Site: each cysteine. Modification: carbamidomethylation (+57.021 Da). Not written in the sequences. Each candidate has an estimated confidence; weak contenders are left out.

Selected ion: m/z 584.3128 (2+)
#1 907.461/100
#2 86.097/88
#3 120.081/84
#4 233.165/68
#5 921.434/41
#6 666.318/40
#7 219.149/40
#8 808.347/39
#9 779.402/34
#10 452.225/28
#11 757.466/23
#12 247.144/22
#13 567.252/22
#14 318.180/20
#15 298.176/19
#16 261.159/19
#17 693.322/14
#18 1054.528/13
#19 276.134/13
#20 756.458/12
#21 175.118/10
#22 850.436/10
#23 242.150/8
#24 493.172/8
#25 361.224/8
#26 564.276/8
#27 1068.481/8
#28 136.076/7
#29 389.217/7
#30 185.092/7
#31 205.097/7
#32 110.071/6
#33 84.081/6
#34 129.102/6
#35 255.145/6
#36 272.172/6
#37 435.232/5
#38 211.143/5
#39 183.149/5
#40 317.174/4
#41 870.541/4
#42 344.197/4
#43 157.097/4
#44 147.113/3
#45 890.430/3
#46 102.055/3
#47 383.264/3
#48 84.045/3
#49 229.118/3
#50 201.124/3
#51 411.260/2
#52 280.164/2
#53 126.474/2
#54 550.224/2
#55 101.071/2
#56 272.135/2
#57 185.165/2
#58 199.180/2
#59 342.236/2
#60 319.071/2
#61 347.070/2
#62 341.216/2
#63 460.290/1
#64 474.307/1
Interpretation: LFGALVDYNR
Conf.: 99%
Formula: C54H82N14O15
Calculated monoisotopic mass: 1166.6084 Da
Mass error: +2.3 ppm
Matched intensity: 64%
Bonds covered: 8 of 9
Neutral mass: 1166.611 Da
Order not fixed by the main ion series: Y8-N9
Fragment ions: y8+ = 907.461, L/I immonium = 86.097, F immonium = 120.081, a2+ = 233.165, y5+ = 666.318, y6+ = 779.402, y3+ = 452.225, y4+ = 567.252, b3+ = 318.180, b2+ = 261.159, y9+ = 1054.528, internal FGA = 276.134, y1+ = 175.118, y7+ = 850.436, internal GAL = 242.150, a4+ = 361.224, Y immonium = 136.076, b4+ = 389.217, internal FG = 205.097, y8-NH3+ = 890.430, y4-NH3+ = 550.224, y2-NH3+ = 272.135, internal GALV = 341.216

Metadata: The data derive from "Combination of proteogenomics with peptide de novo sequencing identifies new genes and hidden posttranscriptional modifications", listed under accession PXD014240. Source organism: Sordaria macrospora. Recorded for this sample: strain: R19027 (wild type); genotype: wild type; genome: PRJNA391581; material: mycelium; time: 7 days; medium: BMM liquid medium; method: trypsin digestion, pH 8. enzyme=trypsin.